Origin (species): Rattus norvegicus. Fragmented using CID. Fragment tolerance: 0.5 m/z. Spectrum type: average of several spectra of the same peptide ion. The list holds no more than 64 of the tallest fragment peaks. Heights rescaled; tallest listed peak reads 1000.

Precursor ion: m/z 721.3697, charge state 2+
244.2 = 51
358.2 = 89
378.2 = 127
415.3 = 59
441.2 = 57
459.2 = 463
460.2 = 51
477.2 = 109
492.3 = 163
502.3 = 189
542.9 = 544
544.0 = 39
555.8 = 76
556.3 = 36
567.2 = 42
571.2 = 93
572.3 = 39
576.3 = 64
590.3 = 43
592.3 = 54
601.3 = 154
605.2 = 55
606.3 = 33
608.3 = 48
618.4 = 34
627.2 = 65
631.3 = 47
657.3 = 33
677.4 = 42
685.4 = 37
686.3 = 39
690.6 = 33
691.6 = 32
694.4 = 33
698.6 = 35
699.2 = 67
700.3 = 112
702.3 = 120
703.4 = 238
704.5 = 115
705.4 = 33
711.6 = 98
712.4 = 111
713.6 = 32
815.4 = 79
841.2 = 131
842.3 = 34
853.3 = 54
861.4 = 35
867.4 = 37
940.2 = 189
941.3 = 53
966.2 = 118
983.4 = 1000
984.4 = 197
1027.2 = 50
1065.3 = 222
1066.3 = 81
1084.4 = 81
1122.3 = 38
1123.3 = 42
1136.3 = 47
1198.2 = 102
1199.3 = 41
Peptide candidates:
1. Q[Gln->pyro-Glu]FVTPADVVSGNPK [0.99]
Formula: C65H100N16O21
Monoisotopic mass: 1440.7249 Da
Intensity explained: 59%
Cleavages seen: 10 of 13
Order taken from the database: Q1-F2, G11-N12, P13-K14
Peak labels: y10 (983.4) | y11²⁺ (542.9) | b4 (459.2) | y10+i (984.4) | b9 (940.2) | y5 (502.3) | y10²⁺ (492.3) | y6 (601.3) | b8 (841.2) | y7 (700.3) | precursor-H2O²⁺ (712.4) | y3 or b3 (358.2) | y11 or b11 (1084.4) | y8 (815.4) | b6 (627.2) | y4 (415.3) | b4-H2O (441.2) | y12²⁺ (592.3) | b9+i (941.3) | b4+i (460.2) | y2 (244.2) | b5 (556.3) | b8+i (842.3)